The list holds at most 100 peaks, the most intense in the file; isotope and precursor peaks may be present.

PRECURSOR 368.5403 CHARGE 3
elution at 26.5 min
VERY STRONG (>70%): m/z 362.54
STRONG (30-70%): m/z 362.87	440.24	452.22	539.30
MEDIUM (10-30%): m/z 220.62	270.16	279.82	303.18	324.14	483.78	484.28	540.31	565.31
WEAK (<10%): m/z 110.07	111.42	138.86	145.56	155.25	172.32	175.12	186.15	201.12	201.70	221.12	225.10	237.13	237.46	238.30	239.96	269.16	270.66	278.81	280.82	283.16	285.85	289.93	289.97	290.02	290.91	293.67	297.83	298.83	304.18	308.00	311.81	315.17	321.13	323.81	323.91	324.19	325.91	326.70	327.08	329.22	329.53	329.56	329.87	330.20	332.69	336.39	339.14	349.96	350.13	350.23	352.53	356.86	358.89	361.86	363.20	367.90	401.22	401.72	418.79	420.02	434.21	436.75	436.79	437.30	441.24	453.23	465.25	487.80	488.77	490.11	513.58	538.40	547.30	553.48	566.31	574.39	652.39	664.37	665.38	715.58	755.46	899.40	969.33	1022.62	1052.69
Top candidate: HSNLIVHQR - 99%
Modifications: none | Elemental formula: C47H78N18O13 | Calculated monoisotopic mass: 1102.5996 Da | Precursor error: -0.5 ppm | Explained intensity: 75% | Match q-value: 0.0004 | Source protein: Zinc finger protein 134 (ZNF134, P52741) | Protein positions: 272-280 | Species: Homo sapiens | Neutral mass: 1102.599 Da
Fragment ions: imm. H 110.07, y(1) 175.12, y(3) 2+ 220.62, y(3) 2+ isotope 221.12, b(2) 225.10, internal VH 237.13, y(4) 2+ 270.16, y(4) 2+ isotope 270.66, b(5) 2+ 283.16, y(2) 303.18, y(2) isotope 304.18, internal SNL 315.17, b(3)-H2O 321.13, y(5) 2+ 326.70, b(6) 2+ 332.69, b(3) 339.14, precursor-H2O 3+ 362.54, precursor-H2O 3+ isotope 362.87, precursor-H2O 3+ 2nd isotope 363.20, b(7) 2+ 401.22, b(7) 2+ isotope 401.72, b(4)-H2O 434.21, y(3) 440.24, y(3) isotope 441.24, b(4) 452.22, b(4) isotope 453.23, b(8) 2+ 465.25, y(8) 2+ 483.78, y(8) 2+ isotope 484.28, y(4) 539.30, y(4) isotope 540.31, b(5)-H2O 547.30, b(5) 565.31, b(5) isotope 566.31, y(5) 652.39, b(6) 664.37, b(6) isotope 665.38

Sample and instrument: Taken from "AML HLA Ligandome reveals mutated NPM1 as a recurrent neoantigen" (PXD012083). The biological material was derived from Homo sapiens. Cell lysis, HLA class I capture with W6/32 or HLA-DR capture with L243 on Protein A Sepharose, acetic acid elution, MWCO filtration, C18 StageTip desalting; nanoLC-MS/MS on in-house C18 columns, Orbitrap Elite (patients) or Fusion Lumos (cell lines). The sample: material: peripheral blood mononuclear cells; clinical group: acute myeloid leukemia; extract: HLA-bound peptides (immunoprecipitation). These are peptides measured without any protease digest. Fragmentation was carried out by CID.